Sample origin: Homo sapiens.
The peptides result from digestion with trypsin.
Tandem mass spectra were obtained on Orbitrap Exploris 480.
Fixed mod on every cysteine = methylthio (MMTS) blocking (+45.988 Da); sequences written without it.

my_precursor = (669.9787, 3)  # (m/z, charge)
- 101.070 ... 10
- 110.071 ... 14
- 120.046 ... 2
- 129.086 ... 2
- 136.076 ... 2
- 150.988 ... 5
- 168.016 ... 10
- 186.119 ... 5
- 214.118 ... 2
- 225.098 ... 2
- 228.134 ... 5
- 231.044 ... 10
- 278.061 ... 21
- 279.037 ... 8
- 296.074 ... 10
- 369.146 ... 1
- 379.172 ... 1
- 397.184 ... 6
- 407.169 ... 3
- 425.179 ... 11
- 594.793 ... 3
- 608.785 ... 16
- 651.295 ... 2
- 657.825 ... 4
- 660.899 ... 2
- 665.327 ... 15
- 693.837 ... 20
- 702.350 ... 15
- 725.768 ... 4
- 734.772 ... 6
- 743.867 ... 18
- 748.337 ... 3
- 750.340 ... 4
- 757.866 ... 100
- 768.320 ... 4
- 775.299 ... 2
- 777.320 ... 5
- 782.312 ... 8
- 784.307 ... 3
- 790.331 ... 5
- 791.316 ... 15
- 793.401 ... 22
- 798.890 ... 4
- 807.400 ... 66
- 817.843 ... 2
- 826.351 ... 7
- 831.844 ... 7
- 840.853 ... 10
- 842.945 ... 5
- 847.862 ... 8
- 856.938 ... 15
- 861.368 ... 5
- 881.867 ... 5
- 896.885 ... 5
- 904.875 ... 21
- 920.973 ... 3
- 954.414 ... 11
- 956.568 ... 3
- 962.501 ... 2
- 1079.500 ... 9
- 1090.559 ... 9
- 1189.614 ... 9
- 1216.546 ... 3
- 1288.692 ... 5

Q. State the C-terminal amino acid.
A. Cysteine, C.

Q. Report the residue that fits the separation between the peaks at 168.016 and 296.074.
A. The observed gap, 128.058, agrees with the residue mass of glutamine (Q), 128.059.

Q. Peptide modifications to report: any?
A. No, there is none to report.

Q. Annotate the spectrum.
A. {"y1": 168.016, "y2": 296.074, "y13++": 743.867, "b4": 425.179, "b7": 750.340, "b10": 1079.500, "b11": 1216.546, "b11++": 608.785, "b12++": 665.327, "b13++": 693.837, "b14++": 757.866, "b15++": 807.400, "b16++": 856.938, "b17++": 920.973, "y2-H2O": 278.061, "b4-H2O": 407.169, "b15-NH3++": 798.890, "a4": 397.184, "internal SH": 225.098, "internal QV": 228.134, "Q immonium": 101.070, "H immonium": 110.071}

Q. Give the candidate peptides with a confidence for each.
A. AESHPEVSIEHLGQVVQC
Reliability: firm
Runners-up: none found

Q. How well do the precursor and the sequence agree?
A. theoretical_mz=669.9803; error=-2.4 ppm.

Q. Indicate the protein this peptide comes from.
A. Mucin-5AC (MUC5AC, P98088), residues 3273 to 3290.

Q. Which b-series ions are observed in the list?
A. b4, b7, b10, b11, b12, b13, b14, b15, b16 and b17.

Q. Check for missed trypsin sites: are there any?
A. There are none.